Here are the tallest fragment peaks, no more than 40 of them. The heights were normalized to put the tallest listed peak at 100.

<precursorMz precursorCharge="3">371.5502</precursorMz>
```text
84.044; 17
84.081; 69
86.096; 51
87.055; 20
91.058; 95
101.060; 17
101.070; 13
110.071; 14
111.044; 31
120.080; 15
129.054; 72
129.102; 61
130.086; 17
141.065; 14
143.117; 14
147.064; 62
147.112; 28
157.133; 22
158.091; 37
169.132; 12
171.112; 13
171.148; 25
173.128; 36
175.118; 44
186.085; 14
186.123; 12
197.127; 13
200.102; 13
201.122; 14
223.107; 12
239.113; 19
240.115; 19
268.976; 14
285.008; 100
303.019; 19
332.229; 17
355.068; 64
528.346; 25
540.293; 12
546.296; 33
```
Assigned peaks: Imm-Q-NH3 = 84.04; Imm-K-NH3 = 84.08; a1 = 87.06; Imm-Q = 101.07; y1-H2O = 129.10; y1-NH3 = 130.09; y1 = 147.11; a2 = 158.09; b2 = 186.09; y3 = 332.23; y5 = 528.35
Rank 1: NAVAQTPVGKK
Certainty: very likely
Monoisotopic mass: 1111.6350 Da
Intensity explained: 26%
Cleavages seen: 4 of 10
Source protein: Putative periplasmic serine endoprotease DegP-like (NITMOv2_3472, A0A0K2GG75)
Observed mass: 1111.629 Da
Residues whose order the peaks leave open: N1-A2, V3-T6, P7-V8, G9-K10

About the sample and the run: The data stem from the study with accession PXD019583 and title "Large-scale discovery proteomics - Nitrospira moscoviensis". The biological material was derived from Nitrospira moscoviensis. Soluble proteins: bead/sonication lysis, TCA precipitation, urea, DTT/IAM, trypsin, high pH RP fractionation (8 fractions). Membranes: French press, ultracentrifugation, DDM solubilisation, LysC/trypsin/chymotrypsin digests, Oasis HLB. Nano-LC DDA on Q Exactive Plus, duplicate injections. Experimental condition: run type: fraction series; strain: M-1; genome: NZ_CP011801.1; material: cells; medium: NOB mineral salts medium with nitrite; setting: membrane bioreactor, steady state; extract: soluble protein fraction, high pH reversed-phase fractionated; fraction: high pH fraction 2. Proteins were cut into peptides with trypsin.